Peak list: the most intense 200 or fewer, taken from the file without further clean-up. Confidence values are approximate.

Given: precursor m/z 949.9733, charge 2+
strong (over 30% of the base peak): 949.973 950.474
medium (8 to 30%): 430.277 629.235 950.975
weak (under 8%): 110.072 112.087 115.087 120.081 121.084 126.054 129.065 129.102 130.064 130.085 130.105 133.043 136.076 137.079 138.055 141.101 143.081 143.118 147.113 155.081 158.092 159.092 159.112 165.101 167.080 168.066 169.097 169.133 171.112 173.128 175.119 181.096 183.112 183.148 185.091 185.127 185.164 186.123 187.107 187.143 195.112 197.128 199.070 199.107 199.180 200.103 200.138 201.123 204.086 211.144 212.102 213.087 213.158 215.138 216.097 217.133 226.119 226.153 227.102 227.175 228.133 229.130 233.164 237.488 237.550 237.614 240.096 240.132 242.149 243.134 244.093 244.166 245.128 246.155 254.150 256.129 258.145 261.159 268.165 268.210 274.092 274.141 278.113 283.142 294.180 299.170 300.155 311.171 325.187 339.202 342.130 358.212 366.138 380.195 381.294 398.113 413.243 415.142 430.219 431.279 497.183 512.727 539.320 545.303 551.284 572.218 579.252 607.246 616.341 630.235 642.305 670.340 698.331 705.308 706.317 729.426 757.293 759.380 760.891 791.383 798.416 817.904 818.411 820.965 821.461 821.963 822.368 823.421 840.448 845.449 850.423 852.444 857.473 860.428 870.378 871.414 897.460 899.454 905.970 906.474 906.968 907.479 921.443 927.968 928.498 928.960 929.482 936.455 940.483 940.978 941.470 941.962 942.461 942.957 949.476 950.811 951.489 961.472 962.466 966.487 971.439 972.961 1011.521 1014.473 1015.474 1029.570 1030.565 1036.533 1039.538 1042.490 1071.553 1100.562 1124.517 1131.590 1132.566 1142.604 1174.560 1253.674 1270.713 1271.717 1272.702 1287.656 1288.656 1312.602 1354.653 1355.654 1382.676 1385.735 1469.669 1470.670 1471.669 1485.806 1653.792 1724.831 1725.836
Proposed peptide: C(pyrocam)DRVDQLTAQLADLAAR [75%]
Precursor neutral mass: 1897.932 Da
Fragment assignments: [(175.119, "y1"), (246.155, "y2"), (430.277, "y4"), (545.303, "y5"), (616.341, "y6"), (729.426, "y7"), (1029.570, "y10"), (1270.713, "y12"), (1385.735, "y13"), (820.965, "y15++"), (415.142, "b3"), (629.235, "b5"), (757.293, "b6"), (870.378, "b7"), (642.305, "b11++"), (1354.653, "b12"), (1469.669, "b13"), (1653.792, "b15"), (1724.831, "b16"), (158.092, "y1-NH3"), (229.130, "y2-NH3"), (398.113, "b3-NH3"), (497.183, "b4-NH3"), (512.727, "b9-H2O++"), (949.973, "prec++"), (300.155, "int LAD"), (112.087, "immonium R-NH3"), (431.279, "y4 M+1"), (630.235, "b5 M+1"), (821.461, "y15++ M+1"), (821.963, "y15++ M+2"), (950.474, "prec++ M+1"), (950.975, "prec++ M+2"), (1030.565, "y10 M+1"), (1271.717, "y12 M+1"), (1355.654, "b12 M+1"), (1470.670, "b13 M+1"), (1471.669, "b13 M+2"), (1725.836, "b16 M+1")]

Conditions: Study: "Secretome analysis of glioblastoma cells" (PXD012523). This one is from Homo sapiens. Conditions of this sample: strain: LN308 glioblastoma cell line; material: conditioned medium (secretome); medium: serum-free DMEM; extract: ethanol-precipitated proteins, tryptic digest. Proteins were subjected to digestion with trypsin. Peptides were fragmented with HCD and the spectra were recorded on Q Exactive.